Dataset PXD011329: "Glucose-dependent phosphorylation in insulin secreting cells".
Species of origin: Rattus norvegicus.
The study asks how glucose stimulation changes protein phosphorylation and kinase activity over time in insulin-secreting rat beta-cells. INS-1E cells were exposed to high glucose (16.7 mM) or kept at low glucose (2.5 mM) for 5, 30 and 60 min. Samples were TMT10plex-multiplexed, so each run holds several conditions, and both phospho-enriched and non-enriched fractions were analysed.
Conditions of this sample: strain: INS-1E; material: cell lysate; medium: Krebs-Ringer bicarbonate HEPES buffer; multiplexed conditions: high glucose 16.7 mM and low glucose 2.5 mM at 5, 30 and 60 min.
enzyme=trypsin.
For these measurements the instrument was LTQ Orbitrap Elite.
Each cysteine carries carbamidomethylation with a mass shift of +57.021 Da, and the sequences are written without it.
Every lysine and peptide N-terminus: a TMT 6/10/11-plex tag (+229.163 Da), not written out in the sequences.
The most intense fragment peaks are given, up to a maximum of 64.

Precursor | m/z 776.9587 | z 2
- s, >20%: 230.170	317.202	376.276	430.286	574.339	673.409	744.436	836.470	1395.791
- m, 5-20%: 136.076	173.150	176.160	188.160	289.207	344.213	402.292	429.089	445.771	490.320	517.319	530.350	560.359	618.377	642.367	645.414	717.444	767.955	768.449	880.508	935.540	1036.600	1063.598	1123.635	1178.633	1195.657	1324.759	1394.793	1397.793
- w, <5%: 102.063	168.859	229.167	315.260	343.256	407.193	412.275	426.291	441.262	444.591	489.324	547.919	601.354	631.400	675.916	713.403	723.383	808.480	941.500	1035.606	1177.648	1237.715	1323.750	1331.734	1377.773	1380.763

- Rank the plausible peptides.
  SISGVYVQNK
Assignment confidence: 0.99

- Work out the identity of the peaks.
  immonium Y: 136.076
intact tag: 230.170
a_1: 289.207
b_1: 317.202
y_1: 376.276
a_2: 402.292
internal SGVY: 407.193
b_2-H2O: 412.275
b_2: 430.286
a_3: 489.324
y_2: 490.320
b_3: 517.319
b_4: 574.339
y_3-NH3: 601.354
y_3: 618.377
a_5: 645.414
b_5: 673.409
y_4: 717.444
precursor-H2O 2+: 767.955
precursor-NH3 2+: 768.449
a_6: 808.480
b_6: 836.470
y_5: 880.508
b_7: 935.540
a_8: 1035.606
y_7: 1036.600
b_8: 1063.598
y_8: 1123.635
b_9: 1177.648

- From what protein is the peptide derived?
  Nuclear autoantigenic sperm protein (Nasp, Q66HD3), residues 242 to 251.

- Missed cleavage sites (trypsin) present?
  No missed cleavages.